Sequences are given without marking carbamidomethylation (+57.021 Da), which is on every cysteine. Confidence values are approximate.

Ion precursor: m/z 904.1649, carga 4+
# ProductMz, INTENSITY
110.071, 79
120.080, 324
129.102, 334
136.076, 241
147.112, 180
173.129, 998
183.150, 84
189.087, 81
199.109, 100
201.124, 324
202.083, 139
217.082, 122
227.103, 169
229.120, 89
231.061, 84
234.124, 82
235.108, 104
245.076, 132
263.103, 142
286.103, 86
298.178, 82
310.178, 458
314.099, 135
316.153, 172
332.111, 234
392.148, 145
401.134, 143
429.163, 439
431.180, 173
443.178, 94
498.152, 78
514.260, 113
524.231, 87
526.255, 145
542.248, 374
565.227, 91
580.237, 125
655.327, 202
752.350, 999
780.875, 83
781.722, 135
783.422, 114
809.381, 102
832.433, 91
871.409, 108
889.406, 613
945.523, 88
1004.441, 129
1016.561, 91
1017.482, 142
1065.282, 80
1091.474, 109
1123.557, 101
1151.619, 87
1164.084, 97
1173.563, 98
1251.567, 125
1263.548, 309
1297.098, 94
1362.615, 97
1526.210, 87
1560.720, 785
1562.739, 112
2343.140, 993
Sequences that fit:
* SIDDTSNFDEFPESDILKPTVATSN(deam)HPETDYK 0.90
Formula: C157H233N37O61
Precursor mass error: +1.0 ppm
Intensity explained: 82%
Protein match: Serine/threonine-protein kinase 38 (STK38, Q15208)
Protein positions: 403-434
Organism: Homo sapiens
Order taken from the database: S1-I2, T5-F11, E13-K18, P19-T20, A22-T23, P27-E28, T29-D30
Assigned peaks: immonium H = 110.071 | immonium F = 120.080 | y1-H2O = 129.102 | immonium Y = 136.076 | y1 = 147.112 | a2 = 173.129 | internal TS = 189.087 | internal PT = 199.109 | b2 = 201.124 | internal SN = 202.083 | internal DT = 217.082 | internal PE = 227.103 | internal ID = 229.120 | internal DD = 231.061 | internal FD-CO = 235.108 | internal DE = 245.076 | internal FD = 263.103 | internal PTV = 298.178 | y2 = 310.178 | internal DDT-H2O = 314.099 | b3 = 316.153 | internal DDT = 332.111 | internal FDE = 392.148 | internal PESD = 429.163 | b4 = 431.180 | internal PETD = 443.178 | y4 = 526.255 | internal PESDI = 542.248 | y6 = 752.350 | y14++ = 780.875 | y21+++ = 781.722 | y7-H2O = 871.409 | y7 = 889.406 | y8 = 1004.441 | y9 = 1091.474 | y20++ = 1123.557 | y11 = 1263.548 | b24-NH3++ = 1297.098 | y12 = 1362.615 | y14 = 1560.720 | y21 = 2343.140

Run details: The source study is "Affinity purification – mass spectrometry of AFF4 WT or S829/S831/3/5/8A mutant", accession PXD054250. Species sampled: Homo sapiens. Sample details: strain: HEK293T; material: cells; treatment: insulin; dose: 100 nM; time: 30 min; extract: anti-FLAG immunoprecipitation. Peptides were generated by digestion with trypsin. The instrument was Orbitrap Fusion Lumos. The peak lists were processed by MaxQuant, which moves fragments of known charge to their 1+ m/z.